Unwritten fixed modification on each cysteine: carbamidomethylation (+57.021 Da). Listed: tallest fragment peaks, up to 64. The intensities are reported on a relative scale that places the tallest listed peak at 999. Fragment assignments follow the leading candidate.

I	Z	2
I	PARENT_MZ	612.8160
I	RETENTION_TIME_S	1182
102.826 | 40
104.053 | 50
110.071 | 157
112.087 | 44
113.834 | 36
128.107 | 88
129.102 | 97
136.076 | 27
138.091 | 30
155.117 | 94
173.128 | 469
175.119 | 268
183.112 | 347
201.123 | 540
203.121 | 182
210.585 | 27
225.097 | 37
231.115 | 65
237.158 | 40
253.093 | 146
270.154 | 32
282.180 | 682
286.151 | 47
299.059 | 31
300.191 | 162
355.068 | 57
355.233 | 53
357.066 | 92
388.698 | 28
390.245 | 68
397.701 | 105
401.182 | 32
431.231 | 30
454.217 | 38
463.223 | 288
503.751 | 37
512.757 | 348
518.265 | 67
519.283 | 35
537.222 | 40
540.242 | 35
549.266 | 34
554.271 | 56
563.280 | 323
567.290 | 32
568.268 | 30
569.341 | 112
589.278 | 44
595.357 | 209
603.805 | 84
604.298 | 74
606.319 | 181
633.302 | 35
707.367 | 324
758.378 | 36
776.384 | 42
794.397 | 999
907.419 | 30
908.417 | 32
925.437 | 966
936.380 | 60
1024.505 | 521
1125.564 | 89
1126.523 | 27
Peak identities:
| m/z | ion |
|---|---|
| 175.12 | y1 +R |
| 390.25 | y3 +SK |
| 519.28 | y4 +E |
| 606.32 | y5 +S |
| 707.37 | y6 +T |
| 794.40 | y7 +S |
| 397.70 | y7²⁺ |
| 925.44 | y8 +M |
| 463.22 | y8²⁺ |
| 1024.51 | y9 +V |
| 512.76 | y9²⁺ |
| 563.28 | y10²⁺ +T |
| 201.12 | b2 +VT |
| 300.19 | b3 +V |
| 431.23 | b4 +M |
| 518.27 | b5 +S |
| 776.38 | y7-H2O |
| 388.70 | y7-H2O²⁺ |
| 907.42 | y8-H2O |
| 908.42 | y8-NH3 |
| 454.22 | y8-H2O²⁺ |
| 503.75 | y9-H2O²⁺ |
| 554.27 | y10-H2O²⁺ |
| 183.11 | b2-H2O |
| 282.18 | b3-H2O |
| 173.13 | a2 |
| 603.81 | parent-H2O²⁺ |
| 604.30 | parent-NH3²⁺ |
| 203.12 | VM-CO internal |
| 231.12 | VM internal |
| 104.05 | imm M |
| 112.09 | imm R-NH3 |
Putative IDs:
#1 VTVMSTSESKR, 99%
PTMs: none | Chemical formula: C49H89N15O19S | Error: -0.4 ppm | Bond coverage: 9 of 10 | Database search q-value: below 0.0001 | Measured neutral mass: 1223.617 Da | Residues the ladder does not order: S9-K10

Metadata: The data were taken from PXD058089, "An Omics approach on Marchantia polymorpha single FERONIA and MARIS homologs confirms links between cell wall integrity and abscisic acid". The biological material was derived from Marchantia polymorpha. Proteins were cut into peptides with trypsin. Instrument: Q Exactive Plus, HCD.